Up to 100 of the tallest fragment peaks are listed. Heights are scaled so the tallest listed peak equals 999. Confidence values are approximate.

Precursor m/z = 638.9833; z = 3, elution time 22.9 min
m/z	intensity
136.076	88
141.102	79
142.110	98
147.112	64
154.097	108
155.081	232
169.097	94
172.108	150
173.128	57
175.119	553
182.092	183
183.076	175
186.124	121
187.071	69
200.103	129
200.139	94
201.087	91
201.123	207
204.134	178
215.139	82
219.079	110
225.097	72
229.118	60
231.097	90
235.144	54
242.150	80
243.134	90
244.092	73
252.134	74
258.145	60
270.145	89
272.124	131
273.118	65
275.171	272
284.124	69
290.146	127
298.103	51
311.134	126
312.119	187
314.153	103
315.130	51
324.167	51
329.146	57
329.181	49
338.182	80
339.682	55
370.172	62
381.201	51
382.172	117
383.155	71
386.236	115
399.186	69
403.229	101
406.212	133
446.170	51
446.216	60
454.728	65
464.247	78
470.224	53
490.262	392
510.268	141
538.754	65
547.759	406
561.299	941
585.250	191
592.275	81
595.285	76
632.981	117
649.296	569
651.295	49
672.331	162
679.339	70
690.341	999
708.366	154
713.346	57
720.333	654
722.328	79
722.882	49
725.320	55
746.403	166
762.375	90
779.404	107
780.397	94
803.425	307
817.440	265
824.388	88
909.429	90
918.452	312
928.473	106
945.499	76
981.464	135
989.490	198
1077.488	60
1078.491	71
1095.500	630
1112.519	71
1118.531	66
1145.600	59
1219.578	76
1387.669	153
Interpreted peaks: 175.119 (y1) | 290.146 (y2) | 403.229 (y3) | 490.262 (y4) | 561.299 (y5) | 690.341 (y6) | 803.425 (y7) | 918.452 (y8) | 989.490 (y9) | 1118.531 (y10) | 1219.578 (y11) | 1387.669 (y13) | 200.103 (b2) | 329.146 (b3) | 1112.519 (b11) | 713.346 (b14^2) | 273.118 (y2-NH3) | 672.331 (y6-H2O) | 182.092 (b2-H2O) | 183.076 (b2-NH3) | 311.134 (b3-H2O) | 312.119 (b3-NH3) | 382.172 (b4-H2O) | 383.155 (b4-NH3) | 510.268 (b5-H2O) | 679.339 (b7-NH3) | 339.682 (b7-H2O^2) | 779.404 (b8-H2O) | 909.429 (b9-NH3) | 454.728 (b9-H2O^2) | 1095.500 (b11-NH3) | 547.759 (b11-H2O^2) | 172.108 (a2) | 632.981 (parent-H2O^3) | 141.102 (int(PA-CO)) | 169.097 (int(PA)) | 173.128 (int(SL-CO)) | 187.071 (int(AD)) | 200.139 (int(AK)) | 201.087 (int(AE)) | 201.123 (int(SL)) | 215.139 (int(IE-CO)) | 229.118 (int(DI)) | 231.097 (int(TE)) | 243.134 (int(IE)) | 252.134 (int(PAT-H2O)) | 270.145 (int(PAT)) | 329.181 (int(EAK)) | 399.186 (int(PATE)) | 470.224 (int(PATEA)) | 585.250 (int(PATEAD))
Candidate: QAEAKPATEADIEASLDR - 99%
Modifications: none
Formula: C79H131N23O32
Monoisotopic mass: 1913.9330 Da
Precursor mass error: -2.6 ppm
Share of listed intensity explained: 61%
Bond coverage: 14 of 17
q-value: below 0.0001
Protein: Succinate dehydrogenase flavoprotein subunit (sdhA, B6EHV2)
Likely also present: GDVVSHIASDNVAGGEMAGK (3+), giving 147.112 (y1) | 204.134 (y2) | 272.124 (b3) | 275.171 (y3) | 406.212 (y4) | 592.275 (y6) | 595.285 (b6) | 649.296 (y7) | 708.366 (b7) | 720.333 (y8) | 981.464 (b10)

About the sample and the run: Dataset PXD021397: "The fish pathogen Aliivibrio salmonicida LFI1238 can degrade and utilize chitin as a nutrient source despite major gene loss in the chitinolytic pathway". Sample from Aliivibrio salmonicida LFI1238. Protease used: trypsin. Fragmentation: HCD; instrument: Q Exactive.